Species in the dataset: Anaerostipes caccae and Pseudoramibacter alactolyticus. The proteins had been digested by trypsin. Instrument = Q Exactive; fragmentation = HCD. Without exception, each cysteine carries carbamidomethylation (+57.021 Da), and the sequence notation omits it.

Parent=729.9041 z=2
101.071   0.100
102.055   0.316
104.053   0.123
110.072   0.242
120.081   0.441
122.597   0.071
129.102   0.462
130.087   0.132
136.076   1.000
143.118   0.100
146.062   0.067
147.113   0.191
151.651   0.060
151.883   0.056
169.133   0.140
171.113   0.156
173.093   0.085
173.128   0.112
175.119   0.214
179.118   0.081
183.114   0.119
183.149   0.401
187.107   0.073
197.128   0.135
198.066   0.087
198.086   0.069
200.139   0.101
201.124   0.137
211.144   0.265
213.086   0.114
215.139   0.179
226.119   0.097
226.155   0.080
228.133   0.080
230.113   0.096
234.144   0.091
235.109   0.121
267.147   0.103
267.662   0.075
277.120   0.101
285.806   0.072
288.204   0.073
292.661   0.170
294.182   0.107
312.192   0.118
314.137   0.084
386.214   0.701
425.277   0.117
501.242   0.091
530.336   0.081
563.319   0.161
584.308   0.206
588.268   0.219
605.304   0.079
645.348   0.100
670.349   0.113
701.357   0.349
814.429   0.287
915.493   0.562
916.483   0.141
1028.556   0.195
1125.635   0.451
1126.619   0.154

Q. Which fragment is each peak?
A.
- y1 +R, 175.119
- y4 +GPG, 386.214
- y5 +N(deam), 501.242
- y6 +S, 588.268
- y7 +I, 701.357
- y8 +L, 814.429
- y9 +T, 915.493
- y10 +I, 1028.556
- y11 +P, 1125.635
- y11^2, 563.319
- b2 +IG, 171.113
- a2, 143.118
- internal PIT-H2O, 294.182
- internal PIT, 312.192
- internal PITL, 425.277
- Imm-Y, 136.076

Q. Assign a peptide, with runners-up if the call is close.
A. IGYPITLISN(deam)GPGR
Confidence: 99%

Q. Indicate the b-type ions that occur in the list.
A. b2.